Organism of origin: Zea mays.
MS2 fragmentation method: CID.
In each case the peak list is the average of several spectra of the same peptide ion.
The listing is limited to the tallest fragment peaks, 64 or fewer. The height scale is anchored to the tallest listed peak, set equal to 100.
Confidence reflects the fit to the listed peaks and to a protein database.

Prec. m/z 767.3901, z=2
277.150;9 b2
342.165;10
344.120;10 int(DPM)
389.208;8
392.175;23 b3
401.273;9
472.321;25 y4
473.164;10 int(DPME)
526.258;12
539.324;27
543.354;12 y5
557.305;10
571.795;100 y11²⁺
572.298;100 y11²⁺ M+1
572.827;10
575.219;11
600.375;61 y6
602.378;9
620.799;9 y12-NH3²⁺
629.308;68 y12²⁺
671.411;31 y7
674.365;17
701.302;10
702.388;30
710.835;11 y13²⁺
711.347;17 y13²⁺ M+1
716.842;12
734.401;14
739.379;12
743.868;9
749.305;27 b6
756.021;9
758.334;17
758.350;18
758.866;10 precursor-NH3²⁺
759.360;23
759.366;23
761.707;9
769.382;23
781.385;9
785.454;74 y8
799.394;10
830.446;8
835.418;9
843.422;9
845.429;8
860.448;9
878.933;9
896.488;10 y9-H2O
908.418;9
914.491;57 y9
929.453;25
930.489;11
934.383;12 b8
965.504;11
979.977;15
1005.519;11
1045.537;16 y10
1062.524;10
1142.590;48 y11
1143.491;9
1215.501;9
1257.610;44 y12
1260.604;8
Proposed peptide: LYDPMENAGAALIR (secure)
Modified residues: none
Elemental formula: C67H108N18O21S